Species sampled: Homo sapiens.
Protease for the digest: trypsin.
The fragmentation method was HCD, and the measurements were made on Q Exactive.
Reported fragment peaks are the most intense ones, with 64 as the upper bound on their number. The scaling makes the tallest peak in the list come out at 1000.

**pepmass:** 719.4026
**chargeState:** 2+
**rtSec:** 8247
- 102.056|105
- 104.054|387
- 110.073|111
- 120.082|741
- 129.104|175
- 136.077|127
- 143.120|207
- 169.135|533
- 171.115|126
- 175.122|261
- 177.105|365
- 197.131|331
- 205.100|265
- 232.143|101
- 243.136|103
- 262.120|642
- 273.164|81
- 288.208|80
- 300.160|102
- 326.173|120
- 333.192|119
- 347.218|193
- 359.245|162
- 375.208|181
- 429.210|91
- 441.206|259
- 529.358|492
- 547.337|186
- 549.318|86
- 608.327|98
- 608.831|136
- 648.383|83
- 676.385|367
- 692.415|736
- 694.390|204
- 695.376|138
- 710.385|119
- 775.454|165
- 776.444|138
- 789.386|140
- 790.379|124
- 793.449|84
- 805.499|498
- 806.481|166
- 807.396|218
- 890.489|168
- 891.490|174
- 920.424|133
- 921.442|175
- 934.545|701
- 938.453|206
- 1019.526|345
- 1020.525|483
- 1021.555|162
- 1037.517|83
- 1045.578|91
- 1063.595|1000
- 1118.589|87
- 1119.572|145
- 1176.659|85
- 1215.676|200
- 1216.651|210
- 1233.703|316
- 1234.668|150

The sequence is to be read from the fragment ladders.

A neutral mass of 1436.791 Da follows from the precursor at m/z 719.4026 with charge 2+.

y series, read from the C-terminus, beginning at water plus a proton (19.018):
y1 175.122: +156.104 = R
y2 288.208: +113.086 = L/I
y3 359.245: +71.037 = A
y5 529.358: +170.113 = maybe A + V, or G + L/I; order not shown
y6 692.415: +163.057 = Y
y7 805.499: +113.084 = L/I
y8 934.545: +129.046 = E
y9 1063.595: +129.050 = E
y11 1233.703: +170.108 = maybe A + V, or G + L/I; order not shown
The gap from the last y ion to the whole peptide (MH+) is 204.09, which corresponds to maybe F + G; order not shown

b ions in order from the N-terminus, measured from a proton (1.007):
b2 205.100: +204.093 = maybe F + G; order not shown
b3 262.120: +57.020 = G
b4 375.208: +113.088 = L/I

These steps get as far as {204.093}GLEELY{170.113}ALR, leaving the gaps open. Each L may be isoleucine.

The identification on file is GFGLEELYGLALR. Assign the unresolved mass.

The gap of 204.093 is GF, calculated 204.090.
The gap of 170.113 is GL, calculated 170.106.
Its calculated mass is 1436.766 Da, and the precursor gives 1436.791.

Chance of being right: 99%
Ion assignments: 102.06 is imm(E), 120.08 is imm(F), 136.08 is imm(Y), 143.12 is int. GL-CO, 171.12 is int. GL, 175.12 is y1, 177.11 is a2, 205.10 is b2, 243.14 is int. LE, 262.12 is b3, 288.21 is y2, 300.16 is int. GLE, 359.25 is y3, 375.21 is b4, 529.36 is y5, 692.42 is y6, 805.50 is y7, 934.55 is y8, 1045.58 is y9-H2O, 1063.60 is y9, 1215.68 is y11-H2O, 1233.70 is y11